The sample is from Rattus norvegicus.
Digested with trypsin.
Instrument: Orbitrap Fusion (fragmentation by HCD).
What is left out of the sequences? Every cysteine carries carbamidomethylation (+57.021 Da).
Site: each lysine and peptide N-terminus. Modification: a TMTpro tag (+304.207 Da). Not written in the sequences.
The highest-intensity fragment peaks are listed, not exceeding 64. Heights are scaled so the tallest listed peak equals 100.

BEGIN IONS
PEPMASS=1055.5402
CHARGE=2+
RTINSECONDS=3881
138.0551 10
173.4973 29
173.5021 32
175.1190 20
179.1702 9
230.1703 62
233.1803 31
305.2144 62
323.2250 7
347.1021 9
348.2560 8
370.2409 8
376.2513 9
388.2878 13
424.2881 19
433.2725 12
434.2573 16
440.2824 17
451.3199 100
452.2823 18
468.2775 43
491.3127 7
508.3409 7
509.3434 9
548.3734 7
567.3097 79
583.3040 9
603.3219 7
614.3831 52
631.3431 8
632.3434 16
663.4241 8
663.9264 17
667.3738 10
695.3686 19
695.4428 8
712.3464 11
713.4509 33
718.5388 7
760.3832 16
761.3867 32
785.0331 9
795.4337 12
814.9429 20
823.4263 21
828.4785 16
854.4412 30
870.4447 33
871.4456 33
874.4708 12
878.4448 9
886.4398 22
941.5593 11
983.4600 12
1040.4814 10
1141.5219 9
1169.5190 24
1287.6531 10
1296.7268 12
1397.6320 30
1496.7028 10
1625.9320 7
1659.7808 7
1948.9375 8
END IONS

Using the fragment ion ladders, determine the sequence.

In neutral form, the 2+ precursor at m/z 1055.5402 has a mass of 2109.066 Da.

y ladder (C-terminus first), start = water + proton (19.018):
y1 451.3199: +432.3021 = K(+304.21)
y2 614.3831: +163.0632 = Y
y3 713.4509: +99.0678 = V
y4 828.4785: +115.0276 = D
y5 941.5593: +113.0808 = L/I
y? 1287.6531: +346.0938 = a gap (could be C(+57.02) + W, in either order)
Difference between MH+ and the last y ion: 822.42 = an unassigned stretch

b ladder, starting at 1.007 for a proton, read from the N-terminus:
b1 452.2823: +451.2750 = F with the terminal +304.21
b2 567.3097: +115.0274 = D
b3 695.3686: +128.0589 = Q
b4 823.4263: +128.0577 = Q
b5 983.4600: +160.0337 = C(+57.02)
b6 1040.4814: +57.0214 = G
b7 1169.5190: +129.0376 = E
b9 1397.6320: +228.1130 = a gap (could be D + L/I, or E + V, or M + P, in either order)
b10 1496.7028: +99.0708 = V
(MH+ - H2O) less the final b ion: 595.36 = a gap (could be K(+304.21) + Y, in either order)

The peptide matched here is FDQQCGELDVYK; its mass is calculated as 2109.070 Da. The masses do not tell L from I, so that choice is not read from the ladders.

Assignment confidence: high, 99%
Matched peaks:
| m/z | ion |
|---|---|
| 451.3199 | y1 |
| 614.3831 | y2 |
| 713.4509 | y3 |
| 828.4785 | y4 |
| 941.5593 | y5 |
| 1287.6531 | y8 |
| 452.2823 | b1 |
| 567.3097 | b2 |
| 695.3686 | b3 |
| 823.4263 | b4 |
| 983.4600 | b5 |
| 1040.4814 | b6 |
| 1169.5190 | b7 |
| 1397.6320 | b9 |
| 1496.7028 | b10 |
| 695.4428 | y3-18 |
| 424.2881 | a1 |
| 667.3738 | a3 |
| 795.4337 | a4 |
| 1141.5219 | a7 |
| 347.1021 | internal CGE |
| 305.2144 | cleaved tag |